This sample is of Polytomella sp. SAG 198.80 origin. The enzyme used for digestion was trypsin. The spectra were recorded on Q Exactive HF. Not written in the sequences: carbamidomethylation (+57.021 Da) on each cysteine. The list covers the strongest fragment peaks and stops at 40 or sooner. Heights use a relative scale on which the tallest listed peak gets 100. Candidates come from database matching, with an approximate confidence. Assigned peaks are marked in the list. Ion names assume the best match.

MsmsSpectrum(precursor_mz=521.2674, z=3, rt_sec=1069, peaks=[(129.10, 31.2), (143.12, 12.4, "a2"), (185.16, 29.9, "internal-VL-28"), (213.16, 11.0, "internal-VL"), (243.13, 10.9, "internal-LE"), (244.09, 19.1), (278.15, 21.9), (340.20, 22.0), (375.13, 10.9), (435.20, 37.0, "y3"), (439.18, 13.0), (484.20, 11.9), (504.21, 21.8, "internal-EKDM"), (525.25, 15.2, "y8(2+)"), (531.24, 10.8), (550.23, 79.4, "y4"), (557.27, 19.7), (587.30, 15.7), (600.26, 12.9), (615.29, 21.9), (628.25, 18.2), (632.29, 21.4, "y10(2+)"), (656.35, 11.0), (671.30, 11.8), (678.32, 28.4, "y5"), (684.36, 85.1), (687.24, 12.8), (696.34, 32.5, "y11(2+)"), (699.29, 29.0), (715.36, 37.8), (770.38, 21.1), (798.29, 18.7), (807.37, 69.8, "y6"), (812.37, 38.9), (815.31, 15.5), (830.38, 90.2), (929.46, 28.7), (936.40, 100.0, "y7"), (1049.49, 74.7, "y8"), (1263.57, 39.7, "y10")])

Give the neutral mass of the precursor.
1560.780 Da. Working: subtract the proton mass 1.00728 from the m/z, then multiply by 3.

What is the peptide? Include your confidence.
GLKDVLEEKDMER
Estimated probability: 0.99

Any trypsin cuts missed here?
2, after K3 and K9.

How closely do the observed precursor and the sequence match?
The theoretical m/z is 521.2679, which gives an error of -0.9 ppm.

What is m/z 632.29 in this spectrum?
Peak at m/z 632.29, assigned y10(2+): the last 10 residues (DVLEEKDMER), charge 2+.